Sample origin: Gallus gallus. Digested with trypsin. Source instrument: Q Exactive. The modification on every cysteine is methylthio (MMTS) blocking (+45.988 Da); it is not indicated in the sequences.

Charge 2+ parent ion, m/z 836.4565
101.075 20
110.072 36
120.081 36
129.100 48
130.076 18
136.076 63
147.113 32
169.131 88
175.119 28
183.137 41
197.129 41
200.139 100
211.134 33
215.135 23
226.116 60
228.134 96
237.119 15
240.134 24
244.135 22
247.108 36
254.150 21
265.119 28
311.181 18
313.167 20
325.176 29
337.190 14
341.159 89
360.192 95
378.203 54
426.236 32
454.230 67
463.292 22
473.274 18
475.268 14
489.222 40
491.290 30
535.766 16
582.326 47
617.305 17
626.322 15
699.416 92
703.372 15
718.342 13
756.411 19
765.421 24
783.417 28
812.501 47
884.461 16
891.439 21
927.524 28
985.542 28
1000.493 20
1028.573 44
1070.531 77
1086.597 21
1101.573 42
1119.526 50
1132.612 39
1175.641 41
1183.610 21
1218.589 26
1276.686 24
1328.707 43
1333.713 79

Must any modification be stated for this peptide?
No modification to report.

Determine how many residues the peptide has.
The peptide is 16 residues long.

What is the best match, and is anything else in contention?
AAPVGTFTDIPISNIR
How sure: confident

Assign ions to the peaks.
699.42 -> y6 | 1333.71 -> y12 | 812.50 -> y7 | 1028.57 -> y9 | 1175.64 -> y10 | 120.08 -> immonium F | 175.12 -> y1 | 927.52 -> y8 | 765.42 -> y14²⁺ | 1276.69 -> y11 | 240.13 -> b3 | 254.15 -> int(PVG) | 756.41 -> y14-H2O²⁺

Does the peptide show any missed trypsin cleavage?
Missed sites: 0.